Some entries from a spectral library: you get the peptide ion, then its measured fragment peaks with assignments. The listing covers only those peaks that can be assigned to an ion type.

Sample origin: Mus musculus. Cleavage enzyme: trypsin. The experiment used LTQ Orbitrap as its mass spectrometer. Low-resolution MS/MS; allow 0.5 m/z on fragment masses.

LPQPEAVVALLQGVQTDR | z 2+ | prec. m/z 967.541
519.26 / 28 y4
675.25 / 100 y6
676.29 / 28 y6 isotope
735.15 / 36 b7
798.43 / 17 y15++
803.16 / 49 y7
834.39 / 16 b8
905.17 / 36 b9
910.83 / 22 y17++
916.40 / 94 y8
958.57 / 32 p-H2O++
1018.33 / 38 b10
1029.31 / 64 y9
1030.23 / 16 y9 isotope
1100.51 / 67 y10
1101.49 / 17 y10 isotope
1131.23 / 33 b11
1199.50 / 92 y11
1200.65 / 28 y11 isotope
1259.42 / 25 b12
1298.54 / 31 y12
1299.61 / 14 y12 isotope
1415.41 / 20 b14
1595.72 / 91 y15
1596.64 / 41 y15 isotope
Certainty: almost certain, 99%